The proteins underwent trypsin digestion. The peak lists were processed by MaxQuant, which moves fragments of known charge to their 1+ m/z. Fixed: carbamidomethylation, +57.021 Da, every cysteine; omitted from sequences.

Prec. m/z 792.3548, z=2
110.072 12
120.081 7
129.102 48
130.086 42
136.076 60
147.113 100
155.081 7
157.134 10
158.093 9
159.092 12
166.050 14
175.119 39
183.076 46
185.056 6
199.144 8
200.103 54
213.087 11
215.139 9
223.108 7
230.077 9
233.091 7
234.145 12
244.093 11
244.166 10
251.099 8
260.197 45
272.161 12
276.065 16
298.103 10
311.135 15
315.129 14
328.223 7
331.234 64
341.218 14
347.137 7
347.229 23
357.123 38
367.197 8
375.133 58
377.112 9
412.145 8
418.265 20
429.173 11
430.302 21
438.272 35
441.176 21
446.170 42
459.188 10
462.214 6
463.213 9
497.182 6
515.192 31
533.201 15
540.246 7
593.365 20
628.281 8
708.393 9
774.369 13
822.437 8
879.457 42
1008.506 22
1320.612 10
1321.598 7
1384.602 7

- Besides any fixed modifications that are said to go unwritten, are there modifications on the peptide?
  Yes. Mods: oxidation on M5.

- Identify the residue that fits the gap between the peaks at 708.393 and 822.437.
  The gap is 114.044, which matches asparagine (N), residue mass 114.043.

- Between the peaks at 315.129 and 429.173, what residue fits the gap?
  Spacing 114.044 -> asparagine (N), residue mass 114.043.

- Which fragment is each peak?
  y1 at 147.113, y2 at 260.197, y3 at 331.234, y4 at 430.302, y5 at 593.365, y6 at 708.393, y7 at 822.437, y8 at 879.457, y9 at 1008.506, y12 at 1384.602, b2 at 200.103, b3 at 315.129, b4 at 429.173, y1-H2O at 129.102, y1-NH3 at 130.086, y12-CH4SO at 1320.612, b2-NH3 at 183.076, b3-NH3 at 298.103, b4-NH3 at 412.145, internal DN at 230.077, internal QD at 244.093, internal DNM(ox) at 377.112, Imm-Y at 136.076

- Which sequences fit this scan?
  AQDNM(ox)EGNDYVAIK 99%

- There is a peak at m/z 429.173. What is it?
  Ion: b4. m/z: 429.173. Corresponds to the first 4 residues (AQDN), charge 1+.

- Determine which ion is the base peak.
  The peak at m/z 147.113 is assigned to y1, which represents the last residue (K), charge 1+.